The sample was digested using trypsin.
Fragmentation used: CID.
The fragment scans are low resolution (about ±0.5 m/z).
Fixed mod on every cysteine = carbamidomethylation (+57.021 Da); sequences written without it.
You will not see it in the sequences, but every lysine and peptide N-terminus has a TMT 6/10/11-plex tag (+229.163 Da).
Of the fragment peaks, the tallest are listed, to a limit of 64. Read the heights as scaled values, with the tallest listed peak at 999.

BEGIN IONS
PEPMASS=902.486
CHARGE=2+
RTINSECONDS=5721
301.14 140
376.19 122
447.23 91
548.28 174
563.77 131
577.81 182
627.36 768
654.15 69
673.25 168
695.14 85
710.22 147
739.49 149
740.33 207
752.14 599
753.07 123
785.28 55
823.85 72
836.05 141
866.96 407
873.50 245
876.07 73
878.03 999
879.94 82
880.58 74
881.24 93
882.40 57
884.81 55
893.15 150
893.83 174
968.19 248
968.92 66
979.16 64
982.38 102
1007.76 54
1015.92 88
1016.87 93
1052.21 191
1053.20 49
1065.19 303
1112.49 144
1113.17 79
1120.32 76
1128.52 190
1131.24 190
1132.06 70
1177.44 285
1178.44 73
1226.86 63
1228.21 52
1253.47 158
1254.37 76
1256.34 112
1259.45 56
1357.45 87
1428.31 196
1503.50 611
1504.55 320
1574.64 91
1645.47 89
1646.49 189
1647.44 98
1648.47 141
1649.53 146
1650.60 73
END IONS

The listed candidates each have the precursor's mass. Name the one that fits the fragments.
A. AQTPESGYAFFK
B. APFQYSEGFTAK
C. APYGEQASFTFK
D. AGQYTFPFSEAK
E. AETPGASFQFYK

B; APFQYSEGFTAK.

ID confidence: 0.99
Peak labels: 376.19 (y1), 447.23 (y2), 548.28 (y3), 695.14 (y4), 752.14 (y5), 881.24 (y6), 968.19 (y7), 1131.24 (y8), 1259.45 (y9), 1503.50 (y11), 301.14 (b1), 673.25 (b4), 836.05 (b5), 1052.21 (b7), 1256.34 (b9), 1357.45 (b10), 1428.31 (b11), 1113.17 (y8-H2O), 1228.21 (a9), 893.15 (precursor-H2O^2), 753.07 (y5 M+1), 882.40 (y6 M+1), 1053.20 (b7 M+1), 1132.06 (y8 M+1), 1504.55 (y11 M+1)